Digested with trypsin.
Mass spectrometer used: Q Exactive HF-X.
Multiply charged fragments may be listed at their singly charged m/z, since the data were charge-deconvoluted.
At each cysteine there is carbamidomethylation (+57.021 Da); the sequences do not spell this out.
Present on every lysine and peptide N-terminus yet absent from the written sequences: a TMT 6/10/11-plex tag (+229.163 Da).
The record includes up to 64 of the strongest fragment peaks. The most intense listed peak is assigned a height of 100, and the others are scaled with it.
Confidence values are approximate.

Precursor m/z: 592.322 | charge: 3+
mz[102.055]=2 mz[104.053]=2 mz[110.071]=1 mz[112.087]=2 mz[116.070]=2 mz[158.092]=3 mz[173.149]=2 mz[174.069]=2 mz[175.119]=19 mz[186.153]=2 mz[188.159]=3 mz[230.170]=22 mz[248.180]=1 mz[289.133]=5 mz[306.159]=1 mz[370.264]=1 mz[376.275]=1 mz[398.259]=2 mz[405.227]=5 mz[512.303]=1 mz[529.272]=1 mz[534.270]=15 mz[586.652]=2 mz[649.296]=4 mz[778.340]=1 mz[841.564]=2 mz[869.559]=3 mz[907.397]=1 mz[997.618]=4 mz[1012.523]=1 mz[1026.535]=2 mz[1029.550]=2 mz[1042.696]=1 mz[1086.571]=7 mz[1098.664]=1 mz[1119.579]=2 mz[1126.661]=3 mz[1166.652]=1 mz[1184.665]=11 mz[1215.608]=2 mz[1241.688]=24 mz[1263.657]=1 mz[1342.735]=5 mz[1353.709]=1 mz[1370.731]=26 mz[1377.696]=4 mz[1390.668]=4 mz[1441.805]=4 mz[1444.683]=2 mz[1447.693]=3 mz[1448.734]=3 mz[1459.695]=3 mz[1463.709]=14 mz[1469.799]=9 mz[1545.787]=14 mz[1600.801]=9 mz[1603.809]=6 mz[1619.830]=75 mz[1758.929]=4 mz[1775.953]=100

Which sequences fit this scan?
PANKQEDEVMR - 99%

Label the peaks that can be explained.
102.06 Imm-E | 104.05 Imm-M | 112.09 Imm-R-NH3 | 158.09 y1-NH3 | 175.12 y1 | 230.17 cleaved tag | 289.13 y2-NH3 | 306.16 y2 | 370.26 a2 | 398.26 b2 | 405.23 y3 | 512.30 b3 | 534.27 y4 | 586.65 prec-NH3^3 | 649.30 y5 | 778.34 y6 | 841.56 a4 | 869.56 b4 | 997.62 b5 | 1098.66 a6 | 1126.66 b6 | 1241.69 b7 | 1263.66 y8 | 1342.74 a8 | 1353.71 b8-NH3 | 1370.73 b8 | 1377.70 y9 | 1441.81 a9 | 1448.73 y10 | 1469.80 b9

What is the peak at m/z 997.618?
m/z 997.618 is due to b5, that is, the first 5 residues (PANKQ), charge 1+.